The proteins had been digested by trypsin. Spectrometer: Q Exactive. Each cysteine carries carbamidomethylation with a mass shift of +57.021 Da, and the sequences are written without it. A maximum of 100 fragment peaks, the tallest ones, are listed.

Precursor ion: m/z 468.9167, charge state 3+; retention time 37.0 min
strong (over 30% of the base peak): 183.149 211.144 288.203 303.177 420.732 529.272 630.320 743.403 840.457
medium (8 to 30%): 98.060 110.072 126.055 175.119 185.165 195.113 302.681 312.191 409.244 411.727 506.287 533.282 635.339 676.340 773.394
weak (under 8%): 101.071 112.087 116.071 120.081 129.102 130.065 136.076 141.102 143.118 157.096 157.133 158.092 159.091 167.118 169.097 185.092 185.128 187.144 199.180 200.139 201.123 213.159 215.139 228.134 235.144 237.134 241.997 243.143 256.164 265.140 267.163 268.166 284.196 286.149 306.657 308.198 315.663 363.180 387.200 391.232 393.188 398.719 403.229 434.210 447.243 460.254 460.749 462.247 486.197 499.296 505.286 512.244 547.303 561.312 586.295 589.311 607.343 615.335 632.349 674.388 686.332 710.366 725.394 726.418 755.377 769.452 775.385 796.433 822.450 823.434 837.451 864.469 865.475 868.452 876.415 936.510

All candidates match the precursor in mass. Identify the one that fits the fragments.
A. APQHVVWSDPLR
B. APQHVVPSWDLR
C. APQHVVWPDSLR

B

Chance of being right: 99%
Labelled peaks: 175.119 y1 | 288.203 y2 | 403.229 y3 | 589.311 y4 | 676.340 y5 | 773.394 y6 | 387.200 y6^2 | 169.097 b2 | 434.210 b4 | 533.282 b5 | 632.349 b6 | 158.092 y1-NH3 | 286.149 y4-H2O^2 | 755.377 y6-H2O | 141.102 a2 | 505.286 a5 | 101.071 imm(Q) | 110.072 imm(H) | 112.087 imm(R-NH3) | 159.091 imm(W)